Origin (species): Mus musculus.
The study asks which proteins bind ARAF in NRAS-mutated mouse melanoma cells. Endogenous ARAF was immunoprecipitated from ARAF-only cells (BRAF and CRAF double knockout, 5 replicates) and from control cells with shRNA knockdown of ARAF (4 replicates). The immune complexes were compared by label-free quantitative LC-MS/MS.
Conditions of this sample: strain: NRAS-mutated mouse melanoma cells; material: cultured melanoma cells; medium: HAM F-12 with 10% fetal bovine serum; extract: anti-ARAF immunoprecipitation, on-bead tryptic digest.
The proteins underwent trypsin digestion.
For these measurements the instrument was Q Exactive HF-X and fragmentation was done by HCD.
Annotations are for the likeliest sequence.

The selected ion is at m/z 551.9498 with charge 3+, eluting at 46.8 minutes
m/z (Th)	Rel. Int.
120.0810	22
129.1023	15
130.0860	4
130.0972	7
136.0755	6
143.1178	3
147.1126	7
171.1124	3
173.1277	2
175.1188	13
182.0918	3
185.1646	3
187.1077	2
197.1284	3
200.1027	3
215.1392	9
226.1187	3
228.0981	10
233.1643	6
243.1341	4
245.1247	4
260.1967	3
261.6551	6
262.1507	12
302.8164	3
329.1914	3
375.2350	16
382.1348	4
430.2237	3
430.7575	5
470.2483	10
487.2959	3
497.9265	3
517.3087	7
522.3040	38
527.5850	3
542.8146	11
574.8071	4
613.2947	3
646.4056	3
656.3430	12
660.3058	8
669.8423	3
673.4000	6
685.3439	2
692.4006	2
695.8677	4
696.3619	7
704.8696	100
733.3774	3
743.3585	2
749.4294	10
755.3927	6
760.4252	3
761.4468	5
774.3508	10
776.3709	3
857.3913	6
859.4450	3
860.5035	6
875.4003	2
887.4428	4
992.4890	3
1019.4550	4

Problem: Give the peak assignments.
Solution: 175.1188 = y_1 +R; 262.1507 = y_2 +S; 375.2350 = y_3 +I; 522.3040 = y_4 +F; 261.6551 = y_4²⁺; 749.4294 = y_7 +GGI; 574.8071 = y_11²⁺; 656.3430 = y_12²⁺ +Y; 704.8696 = y_13²⁺ +P; 470.2483 = y_13³⁺; 755.3927 = y_14²⁺ +T; 1019.4550 = b_11; 245.1247 = y_2-NH3; 695.8677 = y_13-H2O²⁺; 696.3619 = y_13-NH3²⁺; 228.0981 = b_3-H2O; 143.1178 = internal-GI-CO; 171.1124 = internal-GI; 660.3058 = internal-PYRAGD; 120.0810 = imm F; 136.0755 = imm Y

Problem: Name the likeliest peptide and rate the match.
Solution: GSTPYRAGDGGIFISR
Conf.: 0.99